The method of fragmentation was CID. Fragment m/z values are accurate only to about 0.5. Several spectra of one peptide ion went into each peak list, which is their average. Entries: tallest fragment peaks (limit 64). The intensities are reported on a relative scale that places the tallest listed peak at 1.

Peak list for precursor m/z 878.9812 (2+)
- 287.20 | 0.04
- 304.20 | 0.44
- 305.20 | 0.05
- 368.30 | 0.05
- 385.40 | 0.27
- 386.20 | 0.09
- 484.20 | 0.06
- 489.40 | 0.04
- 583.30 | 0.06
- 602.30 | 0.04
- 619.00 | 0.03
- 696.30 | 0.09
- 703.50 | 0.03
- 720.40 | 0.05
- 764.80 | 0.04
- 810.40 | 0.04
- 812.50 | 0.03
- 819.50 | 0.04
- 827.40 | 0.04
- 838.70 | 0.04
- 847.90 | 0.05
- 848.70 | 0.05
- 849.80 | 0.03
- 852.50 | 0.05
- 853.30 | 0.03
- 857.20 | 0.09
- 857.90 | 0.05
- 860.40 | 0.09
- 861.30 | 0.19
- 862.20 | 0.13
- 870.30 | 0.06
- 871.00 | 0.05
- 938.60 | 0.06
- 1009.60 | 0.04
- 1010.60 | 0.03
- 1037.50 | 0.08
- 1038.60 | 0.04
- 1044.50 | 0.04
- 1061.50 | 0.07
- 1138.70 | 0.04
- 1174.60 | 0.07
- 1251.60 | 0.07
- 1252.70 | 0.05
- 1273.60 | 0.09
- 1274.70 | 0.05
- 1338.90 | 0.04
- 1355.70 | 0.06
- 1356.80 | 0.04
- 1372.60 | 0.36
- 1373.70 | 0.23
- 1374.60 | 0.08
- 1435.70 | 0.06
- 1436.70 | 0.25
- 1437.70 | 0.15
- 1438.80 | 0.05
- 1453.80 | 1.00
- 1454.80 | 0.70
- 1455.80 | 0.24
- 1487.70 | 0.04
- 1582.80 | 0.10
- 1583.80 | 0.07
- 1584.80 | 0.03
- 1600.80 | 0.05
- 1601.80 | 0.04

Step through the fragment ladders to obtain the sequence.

Charge 2+ and m/z 878.9812 put the neutral mass of the precursor at 1755.948 Da.

y series (read from the C-terminus; start 19.018, water plus a proton):
y2 304.20: +285.18 = tentatively E + R, or V + W, order unknown
y? 720.40: +416.20 = an open gap
y? 819.50: +99.10 = V
y? 1061.50: +242.00 = tentatively E + L/I, or K/Q + N, order unknown
y? 1174.60: +113.10 = L/I
y? 1273.60: +99.00 = V
y? 1372.60: +99.00 = V
y? 1487.70: +115.10 = D
y? 1600.80: +113.10 = L/I
Delta mass, final y ion to intact peptide (MH+): 156.16 = R

For the b series, read from the N-terminus and start from a proton (1.007):
b? 385.40: +384.39 = an open gap
b? 484.20: +98.80 = V
b? 583.30: +99.10 = V
b? 696.30: +113.00 = L/I
b? 810.40: +114.10 = N
b? 938.60: +128.20 = K/Q
b? 1037.50: +98.90 = V
b? 1138.70: +101.20 = T
b? 1251.60: +112.90 = L/I
b? 1338.90: +87.30 = S
b? 1453.80: +114.90 = D
b? 1582.80: +129.00 = E
Final b -> MH+ less water: 156.14 = R

Sequence matched: RIDVVINQVTISDER (theoretical mass 1755.948 Da). The masses do not tell L from I or K from Q, so that choice is not read from the ladders.

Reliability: 0.99
Ions assigned: y(2)-NH3 = 287.20 | y(2) = 304.20 | b(3)-NH3 = 368.30 | b(3) = 385.40 | b(3) isotope = 386.20 | b(4) = 484.20 | b(5) = 583.30 | y(5)-NH3 = 602.30 | b(6) = 696.30 | y(6) = 720.40 | b(7) = 810.40 | y(7) = 819.50 | b(8) = 938.60 | a(9) = 1009.60 | b(9) = 1037.50 | b(9) isotope = 1038.60 | y(9)-NH3 = 1044.50 | y(9) = 1061.50 | b(10) = 1138.70 | y(10) = 1174.60 | b(11) = 1251.60 | b(11) isotope = 1252.70 | y(11) = 1273.60 | y(11) isotope = 1274.70 | b(12) = 1338.90 | y(12)-NH3 = 1355.70 | y(12)-NH3 isotope = 1356.80 | y(12) = 1372.60 | y(12) isotope = 1373.70 | b(13)-H2O = 1435.70 | b(13)-NH3 = 1436.70 | b(13)-NH3 isotope = 1437.70 | b(13) = 1453.80 | b(13) isotope = 1454.80 | y(13) = 1487.70 | b(14) = 1582.80 | y(14) = 1600.80 | y(14) isotope = 1601.80